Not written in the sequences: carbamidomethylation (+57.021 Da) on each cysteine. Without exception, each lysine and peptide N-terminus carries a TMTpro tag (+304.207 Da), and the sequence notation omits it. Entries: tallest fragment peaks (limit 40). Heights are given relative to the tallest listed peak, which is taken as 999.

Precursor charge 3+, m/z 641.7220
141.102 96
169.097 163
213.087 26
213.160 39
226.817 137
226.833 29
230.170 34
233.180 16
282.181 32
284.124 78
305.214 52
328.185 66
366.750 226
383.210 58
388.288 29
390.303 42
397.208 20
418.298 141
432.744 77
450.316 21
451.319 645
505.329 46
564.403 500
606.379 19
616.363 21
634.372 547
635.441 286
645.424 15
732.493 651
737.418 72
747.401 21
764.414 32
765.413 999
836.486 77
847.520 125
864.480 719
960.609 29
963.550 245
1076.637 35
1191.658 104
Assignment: ISEMVVLDPALK - near certain, 99%
Chemical formula: C75[13C]14H153N15[15N]4O24S
Theoretical neutral mass: 1922.1408 Da
Intensity explained: 93%
Backbone bonds with an ion: 11 of 11
Protein match: DUF2796 domain-containing protein (Bd1110, Q6MNX0)
Location: 79-90
Protein's organism: Bdellovibrio bacteriovorus
Measured neutral mass: 1922.144 Da
Residues the ladder does not order: none
Fragment assignments:
141.102,PA-28 internal
169.097,PA internal
213.087,DP internal
213.160,VL internal
282.181,PAL internal
284.124,DPA internal
305.214,tag ion
328.185,VLD internal
366.750,y(4)^2
390.303,a(1)
397.208,LDPA internal
418.298,b(1)
451.319,y(1)
505.329,b(2)
564.403,y(2)
606.379,a(3)
616.363,b(3)-18
634.372,b(3)
635.441,y(3)
732.493,y(4)
737.418,a(4)
747.401,b(4)-18
765.413,b(4)
836.486,a(5)
847.520,y(5)
864.480,b(5)
960.609,y(6)
963.550,b(6)
1076.637,b(7)
1191.658,b(8)

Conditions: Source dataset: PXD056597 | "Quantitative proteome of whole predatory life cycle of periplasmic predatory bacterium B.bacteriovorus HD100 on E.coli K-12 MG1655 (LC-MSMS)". In terms of species, the sample is from Bdellovibrio bacteriovorus HD100. Sample details: strain: HD100 and K-12 MG1655; material: cell pellet; genotype: wild type; medium: Ca/HEPES buffer. Digest: trypsin. What were the spectra measured on? Orbitrap Fusion Lumos.